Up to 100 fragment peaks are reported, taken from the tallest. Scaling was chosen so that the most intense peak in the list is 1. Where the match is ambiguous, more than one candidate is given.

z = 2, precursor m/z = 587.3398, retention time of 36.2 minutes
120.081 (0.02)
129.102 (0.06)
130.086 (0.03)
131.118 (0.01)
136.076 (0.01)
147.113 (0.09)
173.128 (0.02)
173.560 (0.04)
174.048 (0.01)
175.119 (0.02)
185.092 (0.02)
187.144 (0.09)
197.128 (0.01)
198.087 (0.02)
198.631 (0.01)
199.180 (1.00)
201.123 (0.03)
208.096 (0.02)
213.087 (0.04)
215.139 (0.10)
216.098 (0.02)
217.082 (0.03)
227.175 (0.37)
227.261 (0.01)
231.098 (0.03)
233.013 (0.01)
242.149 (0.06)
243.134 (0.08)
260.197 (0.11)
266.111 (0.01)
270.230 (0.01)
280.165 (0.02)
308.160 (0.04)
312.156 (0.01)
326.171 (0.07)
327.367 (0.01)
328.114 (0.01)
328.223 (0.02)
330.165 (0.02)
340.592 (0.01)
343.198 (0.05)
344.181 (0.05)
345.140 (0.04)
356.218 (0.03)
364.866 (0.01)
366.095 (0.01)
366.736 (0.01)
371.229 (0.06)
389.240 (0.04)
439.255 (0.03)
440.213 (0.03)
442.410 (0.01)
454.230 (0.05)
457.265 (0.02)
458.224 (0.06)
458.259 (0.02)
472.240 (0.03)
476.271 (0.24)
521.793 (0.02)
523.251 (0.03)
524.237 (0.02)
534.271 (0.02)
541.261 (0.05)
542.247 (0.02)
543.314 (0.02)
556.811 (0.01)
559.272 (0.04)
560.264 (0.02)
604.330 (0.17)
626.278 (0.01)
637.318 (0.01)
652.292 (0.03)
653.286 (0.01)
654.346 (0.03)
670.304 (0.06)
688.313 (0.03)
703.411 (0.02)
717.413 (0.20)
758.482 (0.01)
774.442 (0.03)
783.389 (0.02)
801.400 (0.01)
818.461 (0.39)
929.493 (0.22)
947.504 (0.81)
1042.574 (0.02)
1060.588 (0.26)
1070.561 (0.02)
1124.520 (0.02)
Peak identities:
mz,ion
129.102,y1-H2O
130.086,y1-NH3
147.113,y1
187.144,int. TL-CO
197.128,int. TL-H2O
198.087,int. QS-H2O
199.180,a2
213.087,int. ET-H2O
215.139,int. TL
216.098,int. QS
217.082,int. SE
227.175,b2
231.098,int. ET
242.149,int. LQ
243.134,int. LE
260.197,y2
312.156,int. SEL-H2O
326.171,int. LET-H2O
328.223,a3
330.165,int. SEL
343.198,int. TLQ
344.181,int. LET
345.140,int. QSE
356.218,b3
371.229,y3-H2O
389.240,y3
439.255,b4-H2O
457.265,b4
458.224,int. LQSE
458.259,y4-H2O
472.240,int. ETLQ
476.271,y4
521.793,y9-H2O++
604.330,y5
717.413,y6
818.461,y7
929.493,y8-H2O
947.504,y8
1042.574,y9-H2O
1060.588,y9
Match: ILETLQSELK 99%
Theoretical neutral mass: 1172.6653 Da; Error: -0.2 ppm; Matched intensity: 83%; Bond coverage: 9 of 9; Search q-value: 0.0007; Observed mass: 1172.665 Da; Order not shown by the fragments: none

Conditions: Protease used: trypsin. Run on Orbitrap Fusion.